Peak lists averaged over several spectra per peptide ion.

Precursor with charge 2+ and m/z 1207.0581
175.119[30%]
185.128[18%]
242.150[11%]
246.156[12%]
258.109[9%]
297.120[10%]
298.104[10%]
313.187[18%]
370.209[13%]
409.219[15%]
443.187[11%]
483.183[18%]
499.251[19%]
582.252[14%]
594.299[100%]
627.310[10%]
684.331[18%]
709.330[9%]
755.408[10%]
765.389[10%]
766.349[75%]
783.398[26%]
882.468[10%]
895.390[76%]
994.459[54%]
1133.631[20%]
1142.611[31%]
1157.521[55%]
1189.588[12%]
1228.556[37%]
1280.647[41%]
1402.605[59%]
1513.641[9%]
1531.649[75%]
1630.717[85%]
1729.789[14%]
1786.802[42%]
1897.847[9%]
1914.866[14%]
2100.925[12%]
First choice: ALQGEQGVVEC(pam)AYVEGDGQYAR (very high)
Elemental formula: C102H157N29O37S
Theoretical neutral mass: 2412.1016 Da
From protein: Malate dehydrogenase (mdh, P61889)
Location: 241-262
Residues the ladder does not order: A1-L2, G18-Q19
Fragment ions:
ion	m/z
y1	175.119
b2	185.128
internal-LQ	242.150
y2	246.156
internal-EQ	258.109
b3	313.187
b4	370.209
y3	409.219
internal-QGEQ	443.187
b5	499.251
y5	594.299
b6	627.310
b7	684.331
y6	709.330
a8	755.408
b8-H2O	765.389
y7	766.349
b8	783.398
b9	882.468
y8	895.390
y9	994.459
y10	1157.521
y11	1228.556
y12	1402.605
y13-H2O	1513.641
y13	1531.649
y14	1630.717
y15	1729.789
y16	1786.802
y17-NH3	1897.847
y17	1914.866
y19	2100.925

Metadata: Organism of origin: Escherichia coli. Fragmentation was carried out by HCD.